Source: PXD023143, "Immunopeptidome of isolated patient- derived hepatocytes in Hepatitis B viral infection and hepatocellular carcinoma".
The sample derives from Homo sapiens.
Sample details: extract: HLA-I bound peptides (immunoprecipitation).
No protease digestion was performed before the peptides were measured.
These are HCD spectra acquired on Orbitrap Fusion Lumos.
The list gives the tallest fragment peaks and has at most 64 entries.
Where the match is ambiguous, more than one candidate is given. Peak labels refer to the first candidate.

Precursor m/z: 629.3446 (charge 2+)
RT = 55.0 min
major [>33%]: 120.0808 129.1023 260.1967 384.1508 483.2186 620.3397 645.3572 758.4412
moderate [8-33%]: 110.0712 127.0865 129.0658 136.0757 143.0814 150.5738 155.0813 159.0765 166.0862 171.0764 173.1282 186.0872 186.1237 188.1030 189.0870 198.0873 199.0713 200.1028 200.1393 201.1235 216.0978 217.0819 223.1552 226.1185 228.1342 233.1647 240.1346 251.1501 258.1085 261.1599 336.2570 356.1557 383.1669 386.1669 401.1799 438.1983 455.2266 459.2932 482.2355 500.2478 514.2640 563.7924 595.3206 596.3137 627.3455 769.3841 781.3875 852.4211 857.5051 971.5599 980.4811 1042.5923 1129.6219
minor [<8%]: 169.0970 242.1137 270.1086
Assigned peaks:
260.1967 y2
459.2932 y4
645.3572 y6
758.4412 y7
857.5051 y8
971.5599 y9
1042.5923 y10
1129.6219 y11
216.0978 b2
401.1799 b4
500.2478 b5
563.7924 b11^2+
627.3455 y6-18
198.0873 b2-18
199.0713 b2-17
270.1086 b3-17
383.1669 b4-18
384.1508 b4-17
482.2355 b5-18
483.2186 b5-17
595.3206 b6-18
781.3875 b8-18
852.4211 b9-18
980.4811 b10-18
188.1030 a2
620.3397 precursor-18^2+
159.0765 internal-SA
186.0872 internal-AN
200.1028 internal-AQ
258.1085 internal-GEA
386.1669 internal-GEAQ
First choice: QSANVLGEAQKL
Estimated probability: 0.99
Modifications: none
Formula: C53H92N16O19
Calculated monoisotopic mass: 1256.6725 Da
Matched intensity: 53%
Bond coverage: 9 of 11
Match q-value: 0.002
Source protein: Immunoglobulin G-binding protein A (spa, P38507)
Precursor neutral mass: 1256.675 Da
Order not fixed by the main ion series: G7-E8, A9-Q10